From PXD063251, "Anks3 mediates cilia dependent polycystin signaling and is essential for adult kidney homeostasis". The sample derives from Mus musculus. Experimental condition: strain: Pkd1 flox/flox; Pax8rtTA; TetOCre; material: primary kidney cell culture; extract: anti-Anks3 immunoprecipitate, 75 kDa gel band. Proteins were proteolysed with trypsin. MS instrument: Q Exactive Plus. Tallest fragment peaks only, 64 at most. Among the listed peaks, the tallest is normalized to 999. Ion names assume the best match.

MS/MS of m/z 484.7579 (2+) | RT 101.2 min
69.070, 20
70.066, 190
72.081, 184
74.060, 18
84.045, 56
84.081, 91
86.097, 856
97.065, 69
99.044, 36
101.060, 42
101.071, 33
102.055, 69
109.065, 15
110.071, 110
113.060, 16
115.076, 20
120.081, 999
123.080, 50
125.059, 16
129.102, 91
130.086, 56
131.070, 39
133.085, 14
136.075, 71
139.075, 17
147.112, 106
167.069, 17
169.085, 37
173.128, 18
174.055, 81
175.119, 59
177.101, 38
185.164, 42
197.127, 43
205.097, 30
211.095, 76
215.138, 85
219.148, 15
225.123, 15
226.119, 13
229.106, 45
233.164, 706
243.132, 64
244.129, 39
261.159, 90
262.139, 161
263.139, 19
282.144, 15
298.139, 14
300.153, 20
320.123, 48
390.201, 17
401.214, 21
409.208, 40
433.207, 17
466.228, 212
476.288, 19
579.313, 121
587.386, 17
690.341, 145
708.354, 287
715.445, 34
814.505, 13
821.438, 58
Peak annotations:
- y1, 147.112
- y2, 262.139
- y3, 409.208
- y4, 466.228
- y5, 579.313
- y6, 708.354
- y7, 821.438
- b2, 261.159
- b3, 390.201
- y1-H2O, 129.102
- y1-NH3, 130.086
- y2-H2O, 244.129
- y6-H2O, 690.341
- a2, 233.164
- GF-CO internal, 177.101
- GF internal, 205.097
- IE-CO internal, 215.138
- IE-H2O internal, 225.123
- IE internal, 243.132
- EIG-H2O internal, 282.144
- EIG internal, 300.153
- GFD internal, 320.123
- IGFD internal, 433.207
- imm. E-H2O, 84.045
- imm. K-NH3, 84.081
- imm. L/I, 86.097
- imm. E, 102.055
- imm. F, 120.081
Suggested sequence: FIEIGFDK [99%]
Modifications: none
Molecular formula: C47H69N9O13
Monoisotopic mass: 967.5015 Da
Matched intensity: 75%
Neutral mass: 967.501 Da
Order taken from the database: none